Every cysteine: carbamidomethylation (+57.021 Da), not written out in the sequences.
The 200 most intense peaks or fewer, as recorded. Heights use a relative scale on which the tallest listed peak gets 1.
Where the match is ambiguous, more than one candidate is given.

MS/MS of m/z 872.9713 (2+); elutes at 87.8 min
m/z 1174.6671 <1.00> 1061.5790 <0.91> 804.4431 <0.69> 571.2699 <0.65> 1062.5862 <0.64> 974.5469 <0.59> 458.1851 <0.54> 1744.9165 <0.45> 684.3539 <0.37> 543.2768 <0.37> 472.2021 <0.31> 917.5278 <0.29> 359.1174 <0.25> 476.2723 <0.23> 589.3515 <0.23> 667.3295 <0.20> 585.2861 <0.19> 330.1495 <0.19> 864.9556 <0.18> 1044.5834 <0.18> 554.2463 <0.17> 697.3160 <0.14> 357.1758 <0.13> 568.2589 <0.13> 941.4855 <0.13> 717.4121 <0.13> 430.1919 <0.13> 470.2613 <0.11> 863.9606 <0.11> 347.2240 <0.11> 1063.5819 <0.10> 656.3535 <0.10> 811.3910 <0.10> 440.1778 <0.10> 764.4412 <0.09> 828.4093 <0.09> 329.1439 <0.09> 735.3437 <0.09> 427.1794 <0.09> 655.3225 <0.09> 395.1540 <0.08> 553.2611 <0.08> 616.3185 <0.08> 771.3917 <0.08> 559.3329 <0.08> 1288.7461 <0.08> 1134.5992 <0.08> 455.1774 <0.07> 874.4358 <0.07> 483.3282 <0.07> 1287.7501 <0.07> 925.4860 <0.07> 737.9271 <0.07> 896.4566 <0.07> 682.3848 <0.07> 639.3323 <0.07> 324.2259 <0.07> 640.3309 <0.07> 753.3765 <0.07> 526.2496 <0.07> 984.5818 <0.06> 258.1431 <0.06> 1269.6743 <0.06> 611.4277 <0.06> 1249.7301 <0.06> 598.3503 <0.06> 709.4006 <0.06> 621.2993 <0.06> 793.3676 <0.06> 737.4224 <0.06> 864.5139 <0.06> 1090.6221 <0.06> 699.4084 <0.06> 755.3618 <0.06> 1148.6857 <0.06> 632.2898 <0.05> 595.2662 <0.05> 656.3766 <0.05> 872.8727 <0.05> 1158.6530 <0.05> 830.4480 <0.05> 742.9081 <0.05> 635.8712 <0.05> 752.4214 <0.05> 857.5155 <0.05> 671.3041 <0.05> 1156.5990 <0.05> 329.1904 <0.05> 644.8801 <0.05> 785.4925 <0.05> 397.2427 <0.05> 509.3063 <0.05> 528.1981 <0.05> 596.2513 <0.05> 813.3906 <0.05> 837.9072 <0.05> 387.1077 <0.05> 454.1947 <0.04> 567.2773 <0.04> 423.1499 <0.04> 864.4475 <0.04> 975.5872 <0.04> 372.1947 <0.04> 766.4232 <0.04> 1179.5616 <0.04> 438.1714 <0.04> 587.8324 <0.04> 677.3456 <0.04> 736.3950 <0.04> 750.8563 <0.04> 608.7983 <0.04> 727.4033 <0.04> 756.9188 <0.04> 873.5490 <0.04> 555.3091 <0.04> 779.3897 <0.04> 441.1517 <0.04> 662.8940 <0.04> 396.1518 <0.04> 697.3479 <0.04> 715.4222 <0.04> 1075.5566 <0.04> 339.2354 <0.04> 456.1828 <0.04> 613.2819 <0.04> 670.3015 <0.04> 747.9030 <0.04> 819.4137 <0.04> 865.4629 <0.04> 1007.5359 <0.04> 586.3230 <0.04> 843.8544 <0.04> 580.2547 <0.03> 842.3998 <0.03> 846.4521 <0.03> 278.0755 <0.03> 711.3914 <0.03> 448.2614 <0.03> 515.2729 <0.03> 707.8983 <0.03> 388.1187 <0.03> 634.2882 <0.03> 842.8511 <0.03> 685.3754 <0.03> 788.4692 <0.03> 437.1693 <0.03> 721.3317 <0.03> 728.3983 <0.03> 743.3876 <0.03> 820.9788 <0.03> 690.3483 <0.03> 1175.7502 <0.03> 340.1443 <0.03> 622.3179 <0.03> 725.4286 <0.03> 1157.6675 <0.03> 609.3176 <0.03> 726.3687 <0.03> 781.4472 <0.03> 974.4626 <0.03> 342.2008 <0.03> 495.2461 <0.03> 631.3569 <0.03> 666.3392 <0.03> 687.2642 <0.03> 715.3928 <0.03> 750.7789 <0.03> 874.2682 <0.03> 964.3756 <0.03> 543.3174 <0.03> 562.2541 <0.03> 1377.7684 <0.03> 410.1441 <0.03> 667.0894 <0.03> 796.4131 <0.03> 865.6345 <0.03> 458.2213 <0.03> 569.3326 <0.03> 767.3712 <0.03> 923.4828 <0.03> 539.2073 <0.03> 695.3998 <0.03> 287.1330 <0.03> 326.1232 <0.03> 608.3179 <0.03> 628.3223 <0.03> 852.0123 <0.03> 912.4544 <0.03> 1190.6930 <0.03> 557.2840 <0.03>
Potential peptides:
1) VDNELLSGLSQLESLK (near certain)
Modifications: none
Calculated mass: 1743.9254 Da
Precursor error: +1.5 ppm
Explained intensity: 59%
Cleavages seen: 11 of 15
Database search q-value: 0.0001
Source protein: LRRCT domain-containing protein (LOC110508975, A0A8C7US19)
Order not shown by the fragments: V1-N3, S14-K16
Interpreted peaks: y11 at 1174.6671, y10 at 1061.5790, y7 at 804.4431, b5 at 571.2699, y10 M+1 at 1062.5862, y9 at 974.5469, b4 at 458.1851, p at 1744.9165, b6 at 684.3539, a5 at 543.2768, DNEL internal at 472.2021, y8 at 917.5278, DNE internal at 359.1174, y4 at 476.2723, y5 at 589.3515, b6-17 at 667.3295, b5-17 at 554.2463, NEL internal at 357.1758, b9 at 941.4855, y6 at 717.4121, a4 at 430.1919, NELL internal at 470.2613, p-18^2 at 863.9606, y3 at 347.2240, y10 M+2 at 1063.5819, b8-17 at 811.3910, b4-18 at 440.1778, b8 at 828.4093, b3 at 329.1439, b5-18 at 553.2611, b7 at 771.3917, y12 M+1 at 1288.7461, y12 at 1287.7501, b7-18 at 753.3765, LSG internal at 258.1431, b12 at 1269.6743, y6-18 at 699.4084, y12-17^2 at 635.8712, b11 at 1156.5990, p-17^2 at 864.4475, y11^2 at 587.8324, y14-18^2 at 756.9188, b4-17 at 441.1517, a7 at 743.3876, b6-18 at 666.3392, SQLE internal at 458.2213, b9-18 at 923.4828

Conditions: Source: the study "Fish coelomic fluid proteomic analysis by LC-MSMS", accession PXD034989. The proteins were cleaved with trypsin. Spectra from timsTOF Pro.